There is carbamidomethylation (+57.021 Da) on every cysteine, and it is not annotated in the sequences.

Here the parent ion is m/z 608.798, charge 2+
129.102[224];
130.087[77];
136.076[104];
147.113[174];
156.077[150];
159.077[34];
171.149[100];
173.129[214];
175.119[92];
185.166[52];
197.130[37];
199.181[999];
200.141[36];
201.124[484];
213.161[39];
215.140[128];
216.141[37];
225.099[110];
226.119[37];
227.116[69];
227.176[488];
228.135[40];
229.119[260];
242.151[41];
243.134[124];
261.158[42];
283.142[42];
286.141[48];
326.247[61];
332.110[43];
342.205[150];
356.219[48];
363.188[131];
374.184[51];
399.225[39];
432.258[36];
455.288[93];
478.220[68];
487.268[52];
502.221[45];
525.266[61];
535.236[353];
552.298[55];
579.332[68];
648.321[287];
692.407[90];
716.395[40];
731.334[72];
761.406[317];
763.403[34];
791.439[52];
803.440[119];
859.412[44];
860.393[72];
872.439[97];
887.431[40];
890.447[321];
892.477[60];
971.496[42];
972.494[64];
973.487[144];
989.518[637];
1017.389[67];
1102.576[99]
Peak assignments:
- y1 +H, 156.077
- y2 +A, 227.116
- y3 +F, 374.184
- y4 +I, 487.268
- y8, 887.431
- b2 +DL, 229.119
- a2, 201.124
Possible identities:
- DLTDDAVIFAH, highly likely
Modifications: none
Chemical formula: C54H81N13O19
Theoretical neutral mass: 1215.5772 Da
Cleavages seen: 6 of 10
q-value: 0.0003
Neutral mass: 1215.581 Da
Termini: one end was not made by the enzyme

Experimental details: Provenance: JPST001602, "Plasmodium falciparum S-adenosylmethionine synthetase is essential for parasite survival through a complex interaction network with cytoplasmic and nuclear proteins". Conditions of this sample: organism: Plasmodium falciparum; strain: NF54; extract: streptavidin pull-down of biotinylated proteins; method: nanoLC-MS/MS Orbitrap Exploris 480 DDA positive mode. Proteins were proteolysed with trypsin. The method of fragmentation was HCD.